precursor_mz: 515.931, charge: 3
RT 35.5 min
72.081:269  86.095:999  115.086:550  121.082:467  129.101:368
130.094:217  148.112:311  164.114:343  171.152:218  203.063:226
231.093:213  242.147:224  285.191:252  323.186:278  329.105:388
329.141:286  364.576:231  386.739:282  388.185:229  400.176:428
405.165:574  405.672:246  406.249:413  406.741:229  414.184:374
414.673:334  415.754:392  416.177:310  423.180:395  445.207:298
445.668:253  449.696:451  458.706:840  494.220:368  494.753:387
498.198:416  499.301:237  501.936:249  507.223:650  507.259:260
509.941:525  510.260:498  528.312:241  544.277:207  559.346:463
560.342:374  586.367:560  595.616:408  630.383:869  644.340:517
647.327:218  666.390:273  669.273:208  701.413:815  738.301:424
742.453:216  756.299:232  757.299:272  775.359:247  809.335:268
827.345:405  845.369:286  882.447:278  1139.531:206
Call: EENKDASAAAGLLEK
Reliability: 90%
Could also be: none
Elemental formula: C64H108N18O26 | Calculated mass: 1544.7682 Da | Intensity explained: 38% | Cleavages seen: 5 of 14 | From protein: Ran-binding protein 1-b-like protein (L484_007590, W9RUR3) | Protein positions: 162-176 | Precursor neutral mass: 1544.771 Da | Order not fixed by the main ion series: N3-S7, G11-K15
Annotated peaks: 86.095: imm(L/I), 129.101: y1-H2O, 386.739: y8²⁺, 414.184: b8-H2O²⁺, 414.673: b8-NH3²⁺, 423.180: b8²⁺, 449.696: b9-H2O²⁺, 458.706: b9²⁺, 494.220: b10²⁺, 510.260: prec-NH3³⁺, 559.346: y5, 630.383: y6, 644.340: y13²⁺, 669.273: b6-H2O, 701.413: y7, 757.299: b7-NH3, 827.345: b8-H2O, 845.369: b8, 1139.531: b12-H2O

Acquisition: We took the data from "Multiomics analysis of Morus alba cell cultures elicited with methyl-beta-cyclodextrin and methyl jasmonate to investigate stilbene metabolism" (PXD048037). Sample from Morus alba. Conditions of this sample: material: suspension culture cells; extract: total protein, phenol extraction, tryptic digest. Digestion protease: trypsin. The peptide ions were fragmented by CID; the mass spectrometer was 6550 iFunnel Q-TOF LC/MS.